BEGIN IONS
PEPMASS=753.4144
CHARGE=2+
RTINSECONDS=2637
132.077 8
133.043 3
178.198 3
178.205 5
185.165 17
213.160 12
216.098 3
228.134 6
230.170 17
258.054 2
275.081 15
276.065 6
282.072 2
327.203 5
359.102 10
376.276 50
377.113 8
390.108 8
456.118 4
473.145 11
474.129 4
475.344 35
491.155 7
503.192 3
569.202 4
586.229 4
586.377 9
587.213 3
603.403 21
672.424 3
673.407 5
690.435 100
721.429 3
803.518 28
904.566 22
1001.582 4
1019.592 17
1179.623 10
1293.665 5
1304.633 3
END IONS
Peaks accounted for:
133.043  imm(C(cam))
185.165  a2
213.160  b2
216.098  SQ internal
228.134  LN internal
230.170  cleaved tag
275.081  NC[Carbamidomethyl] internal
276.065  C[Carbamidomethyl]D internal
327.203  b3
359.102  C[Carbamidomethyl]DT-H2O internal
376.276  y1
377.113  C[Carbamidomethyl]DT internal
390.108  NC[Carbamidomethyl]D internal
475.344  y2
491.155  NC[Carbamidomethyl]DT internal
503.192  LNC[Carbamidomethyl]D internal
586.377  y3-NH3
603.403  y3
672.424  y4-H2O
673.407  y4-NH3
690.435  y4
803.518  y5
904.566  y6
1001.582  y7-H2O
1019.592  y7
1179.623  y8
1293.665  y9
ID: VLNC[Carbamidomethyl]DTISQVK[TMT6plex]
Posterior probability: 99%
Also possible: none found
PTMs: carbamidomethylation on C4 and a TMT 6/10/11-plex tag on K11
Chemical formula: C61[13C]4H113N16[15N]O21S
Calculated monoisotopic mass: 1504.8122 Da
Precursor error: +1.3 ppm
Bonds covered: 9 of 10
Taxon: Mus musculus

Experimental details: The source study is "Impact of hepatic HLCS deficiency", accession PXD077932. Derived from Mus musculus. The sample: run type: fraction series; material: liver; genotype: Hlcs floxed; time: 24 h fasted; tmt mix: eGFP-injected control and iCre-injected Hlcs liver knockout; fraction: 15. For digestion, trypsin was used. Instrument and fragmentation method: Orbitrap Fusion Lumos, HCD.